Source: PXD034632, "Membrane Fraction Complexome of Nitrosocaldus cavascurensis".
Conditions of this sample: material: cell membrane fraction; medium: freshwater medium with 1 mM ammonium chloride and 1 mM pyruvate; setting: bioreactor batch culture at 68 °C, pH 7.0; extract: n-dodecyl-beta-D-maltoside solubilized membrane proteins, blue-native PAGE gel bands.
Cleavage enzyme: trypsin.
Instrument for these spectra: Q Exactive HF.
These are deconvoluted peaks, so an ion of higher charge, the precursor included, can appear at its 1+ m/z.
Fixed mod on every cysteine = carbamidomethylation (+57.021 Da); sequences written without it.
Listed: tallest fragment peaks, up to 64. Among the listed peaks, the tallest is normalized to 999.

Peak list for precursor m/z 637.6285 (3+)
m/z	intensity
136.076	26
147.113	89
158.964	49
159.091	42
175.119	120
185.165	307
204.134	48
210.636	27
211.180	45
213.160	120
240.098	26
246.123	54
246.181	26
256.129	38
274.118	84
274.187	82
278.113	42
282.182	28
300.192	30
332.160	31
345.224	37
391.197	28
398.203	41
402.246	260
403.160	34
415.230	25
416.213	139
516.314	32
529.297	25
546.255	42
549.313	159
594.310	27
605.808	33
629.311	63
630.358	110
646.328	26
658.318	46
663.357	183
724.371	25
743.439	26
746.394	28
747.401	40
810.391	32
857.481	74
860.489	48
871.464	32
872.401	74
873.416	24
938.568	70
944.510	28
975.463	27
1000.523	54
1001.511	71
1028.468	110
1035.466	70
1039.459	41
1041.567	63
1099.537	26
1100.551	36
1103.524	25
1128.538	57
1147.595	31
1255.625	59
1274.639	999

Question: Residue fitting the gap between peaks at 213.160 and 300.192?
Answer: A difference of 87.032 is observed; it matches serine (S), residue mass 87.032.

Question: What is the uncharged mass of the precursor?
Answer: 1909.864 Da, i.e. (m/z − 1.00728) × 3.

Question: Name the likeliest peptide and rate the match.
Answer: VISWEEQDNM(ox)NFGAVR
How sure: 0.99

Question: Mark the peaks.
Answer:
* 185.165 = a(2)
* 402.246 = y(4)
* 663.357 = y(6)
* 549.313 = y(5)
* 175.119 = y(1)
* 213.160 = b(2)
* 274.187 = y(2)
* 159.091 = Imm-W
* 1039.459 = y(9)
* 345.224 = y(3)
* 403.160 = SWE internal
* 810.391 = y(7)
* 300.192 = b(3)
* 282.182 = b(3)-H2O
* 746.394 = y(7)-CH4SO
* 975.463 = y(9)-CH4SO
* 646.328 = y(6)-NH3
* 1103.524 = y(10)-CH4SO

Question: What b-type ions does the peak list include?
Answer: b2 and b3.